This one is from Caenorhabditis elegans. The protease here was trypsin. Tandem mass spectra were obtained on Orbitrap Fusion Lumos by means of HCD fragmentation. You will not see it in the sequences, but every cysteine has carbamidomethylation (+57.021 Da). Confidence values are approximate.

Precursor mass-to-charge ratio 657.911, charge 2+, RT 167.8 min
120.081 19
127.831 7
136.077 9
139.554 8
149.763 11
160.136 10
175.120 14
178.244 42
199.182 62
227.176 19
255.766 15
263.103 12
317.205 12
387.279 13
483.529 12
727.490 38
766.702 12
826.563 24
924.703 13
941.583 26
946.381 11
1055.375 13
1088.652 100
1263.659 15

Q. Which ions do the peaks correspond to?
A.
- y1 +R, 175.120
- y3 +VL, 387.279
- y6 +LQV, 727.490
- y7 +V, 826.563
- y8 +D, 941.583
- y9 +F, 1088.652
- b2 +II, 227.176
- a2, 199.182
- FD internal, 263.103
- immonium F, 120.081

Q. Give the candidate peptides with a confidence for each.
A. IIFDVLQVVLR
Chance of being right: 0.99
Not ruled out: none

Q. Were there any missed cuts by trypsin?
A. None present.

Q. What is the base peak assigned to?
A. Ion y9 is the peak at m/z 1088.652: the last 9 residues (FDVLQVVLR), charge 1+.

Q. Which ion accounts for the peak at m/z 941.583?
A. The identity of the m/z 941.583 peak is y8: the last 8 residues (DVLQVVLR), charge 1+.